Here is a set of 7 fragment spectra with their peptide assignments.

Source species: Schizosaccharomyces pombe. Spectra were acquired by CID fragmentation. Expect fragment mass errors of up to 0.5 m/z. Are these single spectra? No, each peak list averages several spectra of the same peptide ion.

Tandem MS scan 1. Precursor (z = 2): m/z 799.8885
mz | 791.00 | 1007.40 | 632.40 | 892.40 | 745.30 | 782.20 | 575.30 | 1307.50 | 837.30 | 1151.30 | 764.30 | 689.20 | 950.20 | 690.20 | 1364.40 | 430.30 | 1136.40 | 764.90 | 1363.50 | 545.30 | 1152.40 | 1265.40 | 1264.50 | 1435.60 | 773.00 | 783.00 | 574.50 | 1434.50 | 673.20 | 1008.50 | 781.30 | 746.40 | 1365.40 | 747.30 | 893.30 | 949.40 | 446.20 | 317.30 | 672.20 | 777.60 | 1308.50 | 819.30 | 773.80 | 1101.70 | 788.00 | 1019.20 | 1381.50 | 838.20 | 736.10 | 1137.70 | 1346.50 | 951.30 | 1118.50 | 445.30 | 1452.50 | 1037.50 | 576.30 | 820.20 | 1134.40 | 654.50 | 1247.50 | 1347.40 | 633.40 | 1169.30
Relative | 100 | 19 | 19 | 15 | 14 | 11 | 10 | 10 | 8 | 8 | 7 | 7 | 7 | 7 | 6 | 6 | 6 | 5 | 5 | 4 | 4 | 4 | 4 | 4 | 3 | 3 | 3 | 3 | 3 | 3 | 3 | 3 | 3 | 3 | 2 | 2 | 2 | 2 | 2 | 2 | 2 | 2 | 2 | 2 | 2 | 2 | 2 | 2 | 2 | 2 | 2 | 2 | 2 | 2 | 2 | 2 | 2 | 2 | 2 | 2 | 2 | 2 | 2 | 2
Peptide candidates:
- QYGNEDFLSDLVAK | confident, 99%
PTMs: none
Molecular formula: C71H107N17O25
Theoretical neutral mass: 1597.7624 Da
Species: Schizosaccharomyces pombe
Marked peaks: 317.30 = y(3); 430.30 = y(4); 545.30 = y(5); 632.40 = y(6); 745.30 = y(7); 892.40 = y(8); 1007.40 = y(9); 1136.40 = y(10); 1307.50 = y(12); 1381.50 = b(12); 446.20 = b(4)-NH3; 575.30 = b(5)-NH3; 689.20 = b(6)-H2O; 837.30 = b(7)-NH3; 949.40 = b(8)-H2O; 950.20 = b(8)-NH3; 1151.30 = b(10)-H2O; 1264.50 = b(11)-H2O; 1265.40 = b(11)-NH3; 1363.50 = b(12)-H2O; 1364.40 = b(12)-NH3; 1434.50 = b(13)-H2O; 1435.60 = b(13)-NH3; 791.00 = precursor-H2O^2; 576.30 = b(5)-NH3 isotope; 633.40 = y(6) isotope; 746.40 = y(7) isotope; 838.20 = b(7)-NH3 isotope; 893.30 = y(8) isotope; 951.30 = b(8)-NH3 isotope; 1008.50 = y(9) isotope; 1308.50 = y(12) isotope; 1365.40 = b(12)-NH3 isotope

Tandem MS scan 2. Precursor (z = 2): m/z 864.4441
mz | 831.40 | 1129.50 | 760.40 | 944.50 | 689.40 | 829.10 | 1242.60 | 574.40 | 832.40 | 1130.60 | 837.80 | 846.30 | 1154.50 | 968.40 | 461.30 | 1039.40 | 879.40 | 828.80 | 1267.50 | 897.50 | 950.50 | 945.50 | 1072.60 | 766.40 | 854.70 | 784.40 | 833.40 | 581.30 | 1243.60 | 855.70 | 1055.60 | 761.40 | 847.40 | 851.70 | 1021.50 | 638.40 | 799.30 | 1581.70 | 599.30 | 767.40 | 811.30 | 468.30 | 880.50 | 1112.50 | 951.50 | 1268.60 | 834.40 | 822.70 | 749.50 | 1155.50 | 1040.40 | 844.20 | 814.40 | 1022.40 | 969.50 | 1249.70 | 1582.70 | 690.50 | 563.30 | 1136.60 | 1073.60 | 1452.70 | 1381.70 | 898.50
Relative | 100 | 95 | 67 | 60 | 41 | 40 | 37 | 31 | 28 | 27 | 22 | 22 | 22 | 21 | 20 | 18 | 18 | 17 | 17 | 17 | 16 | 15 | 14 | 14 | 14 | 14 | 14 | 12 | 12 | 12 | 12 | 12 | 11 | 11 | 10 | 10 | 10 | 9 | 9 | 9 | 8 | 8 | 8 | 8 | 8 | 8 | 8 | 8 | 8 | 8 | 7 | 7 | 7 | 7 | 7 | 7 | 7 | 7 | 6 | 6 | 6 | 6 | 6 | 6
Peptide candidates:
- LGEGELGQLAADINAEK | confident, 99%
PTMs: none
Molecular formula: C73H122N20O28
Theoretical neutral mass: 1726.8737 Da
Species: Schizosaccharomyces pombe
Marked peaks: 461.30 = y(4); 574.40 = y(5); 689.40 = y(6); 760.40 = y(7); 831.40 = y(8); 944.50 = y(9); 1072.60 = y(10); 1129.50 = y(11); 1242.60 = y(12); 599.30 = b(6); 784.40 = b(8); 897.50 = b(9); 968.40 = b(10); 1039.40 = b(11); 1154.50 = b(12); 1267.50 = b(13); 1381.70 = b(14); 1452.70 = b(15); 1581.70 = b(16); 814.40 = y(8)-NH3; 1055.60 = y(10)-NH3; 1112.50 = y(11)-NH3; 468.30 = b(5)-H2O; 581.30 = b(6)-H2O; 638.40 = b(7)-H2O; 766.40 = b(8)-H2O; 879.40 = b(9)-H2O; 950.50 = b(10)-H2O; 1021.50 = b(11)-H2O; 1136.60 = b(12)-H2O; 1249.70 = b(13)-H2O; 690.50 = y(6) isotope; 761.40 = y(7) isotope; 767.40 = b(8)-H2O isotope; 832.40 = y(8) isotope; 880.50 = b(9)-H2O isotope; 898.50 = b(9) isotope; 945.50 = y(9) isotope; 969.50 = b(10) isotope; 1040.40 = b(11) isotope; 1073.60 = y(10) isotope; 1130.60 = y(11) isotope; 1155.50 = b(12) isotope; 1243.60 = y(12) isotope; 1268.60 = b(13) isotope; 1582.70 = b(16) isotope

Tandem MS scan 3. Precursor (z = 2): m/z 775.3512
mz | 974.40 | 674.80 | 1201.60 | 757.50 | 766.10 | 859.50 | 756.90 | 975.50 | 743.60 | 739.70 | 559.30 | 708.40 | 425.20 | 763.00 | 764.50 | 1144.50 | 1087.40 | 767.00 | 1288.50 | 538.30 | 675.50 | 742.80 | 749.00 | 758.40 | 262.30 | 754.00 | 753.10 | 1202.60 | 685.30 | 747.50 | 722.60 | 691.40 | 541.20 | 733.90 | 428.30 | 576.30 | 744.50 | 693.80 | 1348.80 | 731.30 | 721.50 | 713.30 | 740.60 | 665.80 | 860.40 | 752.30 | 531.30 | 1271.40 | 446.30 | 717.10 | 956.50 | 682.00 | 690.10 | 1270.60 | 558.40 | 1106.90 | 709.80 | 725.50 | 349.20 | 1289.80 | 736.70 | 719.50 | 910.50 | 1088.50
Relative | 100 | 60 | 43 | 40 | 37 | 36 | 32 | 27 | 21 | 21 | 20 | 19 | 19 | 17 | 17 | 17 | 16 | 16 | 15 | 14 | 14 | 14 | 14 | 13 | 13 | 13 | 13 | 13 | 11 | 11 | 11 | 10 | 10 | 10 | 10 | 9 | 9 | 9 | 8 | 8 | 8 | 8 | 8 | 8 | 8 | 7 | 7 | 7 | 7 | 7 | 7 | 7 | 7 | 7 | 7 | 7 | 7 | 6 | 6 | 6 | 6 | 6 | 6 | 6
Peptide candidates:
- SNFGGIDSSM(ox)LYSR | confident, 99%
PTMs: oxidation on M10
Molecular formula: C65H100N18O24S
Theoretical neutral mass: 1548.6879 Da
Species: Schizosaccharomyces pombe
Marked peaks: 262.30 = y(2); 425.20 = y(3); 538.30 = y(4); 685.30 = y(5); 859.50 = y(7); 974.40 = y(8); 1087.40 = y(9); 1144.50 = y(10); 1201.60 = y(11); 674.80 = y(12)^2; 349.20 = b(3); 576.30 = b(6); 691.40 = b(7); 1288.50 = b(12); 956.50 = y(8)-H2O; 665.80 = y(12)-H2O^2; 446.30 = b(5)-NH3; 558.40 = b(6)-H2O; 559.30 = b(6)-NH3; 1270.60 = b(12)-H2O; 1271.40 = b(12)-NH3; 766.10 = precursor-H2O^2; 860.40 = y(7) isotope; 975.50 = y(8) isotope; 1088.50 = y(9) isotope; 1202.60 = y(11) isotope

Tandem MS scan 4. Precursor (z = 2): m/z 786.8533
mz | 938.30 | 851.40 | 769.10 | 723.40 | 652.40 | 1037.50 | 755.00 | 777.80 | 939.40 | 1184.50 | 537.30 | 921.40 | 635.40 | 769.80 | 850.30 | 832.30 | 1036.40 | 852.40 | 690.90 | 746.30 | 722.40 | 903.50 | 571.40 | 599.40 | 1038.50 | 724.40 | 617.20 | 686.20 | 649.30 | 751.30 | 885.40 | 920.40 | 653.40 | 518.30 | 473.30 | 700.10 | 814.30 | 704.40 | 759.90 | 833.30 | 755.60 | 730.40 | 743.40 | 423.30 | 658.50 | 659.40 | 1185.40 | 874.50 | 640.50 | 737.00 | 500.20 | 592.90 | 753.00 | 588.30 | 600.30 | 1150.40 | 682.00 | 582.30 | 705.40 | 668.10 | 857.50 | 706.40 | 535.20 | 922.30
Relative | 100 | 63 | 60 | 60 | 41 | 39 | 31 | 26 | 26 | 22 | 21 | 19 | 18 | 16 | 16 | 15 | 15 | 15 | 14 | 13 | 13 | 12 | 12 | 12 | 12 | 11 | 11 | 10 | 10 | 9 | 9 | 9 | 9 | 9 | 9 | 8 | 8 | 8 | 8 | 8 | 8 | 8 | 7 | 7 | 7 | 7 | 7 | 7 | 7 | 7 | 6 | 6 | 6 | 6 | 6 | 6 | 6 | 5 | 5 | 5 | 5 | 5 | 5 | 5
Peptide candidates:
- SSTLM(ox)VSGAADNTM(ox)R | confident, 99%
PTMs: oxidation on M5 and oxidation on M14
Molecular formula: C60H105N19O26S2
Theoretical neutral mass: 1571.6920 Da
Species: Schizosaccharomyces pombe
Marked peaks: 423.30 = y(3); 537.30 = y(4); 652.40 = y(5); 723.40 = y(6); 851.40 = y(8); 938.30 = y(9); 1037.50 = y(10); 1184.50 = y(11); 592.90 = y(11)^2; 649.30 = y(12)^2; 700.10 = y(13)^2; 743.40 = y(14)^2; 635.40 = b(6); 722.40 = b(7); 850.30 = b(9); 921.40 = b(10); 1036.40 = b(11); 1150.40 = b(12); 920.40 = y(9)-H2O; 518.30 = b(5)-H2O; 617.20 = b(6)-H2O; 704.40 = b(7)-H2O; 832.30 = b(9)-H2O; 903.50 = b(10)-H2O; 777.80 = precursor-H2O^2; 653.40 = y(5) isotope; 724.40 = y(6) isotope; 852.40 = y(8) isotope; 922.30 = b(10) isotope; 939.40 = y(9) isotope; 1038.50 = y(10) isotope; 1185.40 = y(11) isotope

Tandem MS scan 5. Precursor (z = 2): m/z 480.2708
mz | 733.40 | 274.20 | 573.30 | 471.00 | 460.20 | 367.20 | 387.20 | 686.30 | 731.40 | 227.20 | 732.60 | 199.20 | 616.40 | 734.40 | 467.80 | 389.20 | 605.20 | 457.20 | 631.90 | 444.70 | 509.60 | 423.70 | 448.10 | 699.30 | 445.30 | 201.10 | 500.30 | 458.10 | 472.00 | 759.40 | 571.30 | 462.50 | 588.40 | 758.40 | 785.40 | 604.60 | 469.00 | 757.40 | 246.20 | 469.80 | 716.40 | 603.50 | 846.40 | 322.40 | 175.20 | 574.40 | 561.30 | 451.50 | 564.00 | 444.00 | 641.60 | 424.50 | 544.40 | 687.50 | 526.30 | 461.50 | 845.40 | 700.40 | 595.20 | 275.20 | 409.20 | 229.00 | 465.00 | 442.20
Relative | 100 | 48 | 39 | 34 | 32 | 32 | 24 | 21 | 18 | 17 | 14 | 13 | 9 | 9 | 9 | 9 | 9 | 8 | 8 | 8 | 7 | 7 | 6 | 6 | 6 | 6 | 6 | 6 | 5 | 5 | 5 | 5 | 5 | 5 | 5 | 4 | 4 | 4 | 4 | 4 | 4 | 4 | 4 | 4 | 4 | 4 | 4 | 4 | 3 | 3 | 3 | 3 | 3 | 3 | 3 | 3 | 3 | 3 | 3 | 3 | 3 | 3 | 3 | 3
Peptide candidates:
- ILC(cam)IADVR | confident, 99%
PTMs: carbamidomethylation on C3
Molecular formula: C41H74N12O12S
Theoretical neutral mass: 958.5270 Da
Species: Schizosaccharomyces pombe
Marked peaks: 175.20 = y(1); 274.20 = y(2); 389.20 = y(3); 460.20 = y(4); 573.30 = y(5); 733.40 = y(6); 367.20 = y(6)^2; 846.40 = y(7); 227.20 = b(2); 387.20 = b(3); 500.30 = b(4); 571.30 = b(5); 686.30 = b(6); 785.40 = b(7); 442.20 = y(4)-H2O; 199.20 = a(2); 757.40 = a(7); 471.00 = precursor-H2O^2; 574.40 = y(5) isotope; 734.40 = y(6) isotope

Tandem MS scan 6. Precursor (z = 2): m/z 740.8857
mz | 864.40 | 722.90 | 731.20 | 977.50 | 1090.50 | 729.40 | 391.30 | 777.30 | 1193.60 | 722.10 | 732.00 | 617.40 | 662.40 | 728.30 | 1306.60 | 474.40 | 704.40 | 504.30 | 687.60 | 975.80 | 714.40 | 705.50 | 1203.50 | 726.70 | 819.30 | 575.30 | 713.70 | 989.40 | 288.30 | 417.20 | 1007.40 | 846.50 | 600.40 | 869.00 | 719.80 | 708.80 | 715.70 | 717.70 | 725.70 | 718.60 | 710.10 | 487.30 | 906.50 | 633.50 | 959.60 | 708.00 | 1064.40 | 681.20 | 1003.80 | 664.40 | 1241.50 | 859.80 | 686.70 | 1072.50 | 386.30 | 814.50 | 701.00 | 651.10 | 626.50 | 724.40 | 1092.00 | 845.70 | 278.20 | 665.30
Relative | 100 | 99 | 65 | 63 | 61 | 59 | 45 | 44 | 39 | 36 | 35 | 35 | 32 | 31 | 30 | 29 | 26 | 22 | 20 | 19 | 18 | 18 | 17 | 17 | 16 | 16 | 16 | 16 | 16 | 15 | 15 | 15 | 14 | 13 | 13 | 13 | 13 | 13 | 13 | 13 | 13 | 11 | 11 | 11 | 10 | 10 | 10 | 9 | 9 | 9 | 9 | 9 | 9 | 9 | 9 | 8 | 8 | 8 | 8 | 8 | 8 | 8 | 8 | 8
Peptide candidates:
- NYILLSDSTGEIR | confident, 99%
PTMs: none
Molecular formula: C64H105N17O23
Theoretical neutral mass: 1479.7569 Da
Species: Schizosaccharomyces pombe
Marked peaks: 288.30 = y(2); 417.20 = y(3); 474.40 = y(4); 575.30 = y(5); 662.40 = y(6); 777.30 = y(7); 864.40 = y(8); 977.50 = y(9); 1090.50 = y(10); 1203.50 = y(11); 278.20 = b(2); 391.30 = b(3); 504.30 = b(4); 617.40 = b(5); 704.40 = b(6); 819.30 = b(7); 906.50 = b(8); 1007.40 = b(9); 1064.40 = b(10); 1193.60 = b(11); 1306.60 = b(12); 846.50 = y(8)-H2O; 1072.50 = y(10)-H2O; 487.30 = b(4)-NH3; 600.40 = b(5)-NH3; 989.40 = b(9)-H2O

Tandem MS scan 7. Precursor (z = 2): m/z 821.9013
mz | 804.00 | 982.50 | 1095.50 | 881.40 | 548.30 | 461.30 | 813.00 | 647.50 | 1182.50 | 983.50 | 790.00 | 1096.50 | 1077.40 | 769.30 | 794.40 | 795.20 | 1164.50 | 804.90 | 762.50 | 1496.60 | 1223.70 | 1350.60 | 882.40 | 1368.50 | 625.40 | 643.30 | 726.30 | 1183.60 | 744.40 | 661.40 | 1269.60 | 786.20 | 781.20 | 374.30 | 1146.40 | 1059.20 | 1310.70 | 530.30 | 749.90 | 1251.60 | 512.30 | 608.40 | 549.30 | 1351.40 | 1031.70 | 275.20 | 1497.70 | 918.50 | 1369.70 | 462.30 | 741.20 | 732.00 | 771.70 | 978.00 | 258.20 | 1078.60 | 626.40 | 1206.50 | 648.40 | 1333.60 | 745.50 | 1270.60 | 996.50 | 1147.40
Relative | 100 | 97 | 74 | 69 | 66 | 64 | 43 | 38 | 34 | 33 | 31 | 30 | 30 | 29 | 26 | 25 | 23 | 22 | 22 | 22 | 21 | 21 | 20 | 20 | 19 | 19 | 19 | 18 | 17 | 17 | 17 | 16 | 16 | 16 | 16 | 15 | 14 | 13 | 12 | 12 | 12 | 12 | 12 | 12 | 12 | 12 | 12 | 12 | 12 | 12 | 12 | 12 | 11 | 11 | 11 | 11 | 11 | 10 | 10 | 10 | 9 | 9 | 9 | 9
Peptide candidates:
- SGSTSQLTSM(ox)VSSVQK | confident, 99%
PTMs: oxidation on M10
Molecular formula: C65H115N19O28S
Theoretical neutral mass: 1641.7880 Da
Species: Schizosaccharomyces pombe
Marked peaks: 275.20 = y(2); 374.30 = y(3); 461.30 = y(4); 647.50 = y(6); 794.40 = y(7); 881.40 = y(8); 982.50 = y(9); 1223.70 = y(11); 1310.70 = y(12); 749.90 = y(14)^2; 661.40 = b(7); 762.50 = b(8); 996.50 = b(10); 1182.50 = b(12); 1269.60 = b(13); 1368.50 = b(14); 1496.60 = b(15); 258.20 = y(2)-NH3; 643.30 = b(7)-H2O; 744.40 = b(8)-H2O; 1077.40 = b(11)-H2O; 1164.50 = b(12)-H2O; 1251.60 = b(13)-H2O; 1350.60 = b(14)-H2O; 530.30 = b(6)-H2O or y(5)-H2O; 548.30 = y(5) or b(6); 1095.50 = y(10) or b(11); 813.00 = precursor-H2O^2; 462.30 = y(4) isotope; 648.40 = y(6) isotope; 745.50 = b(8)-H2O isotope; 882.40 = y(8) isotope; 983.50 = y(9) isotope; 1078.60 = b(11)-H2O isotope; 1183.60 = b(12) isotope; 1270.60 = b(13) isotope; 1351.40 = b(14)-H2O isotope; 1369.70 = b(14) isotope; 1497.70 = b(15) isotope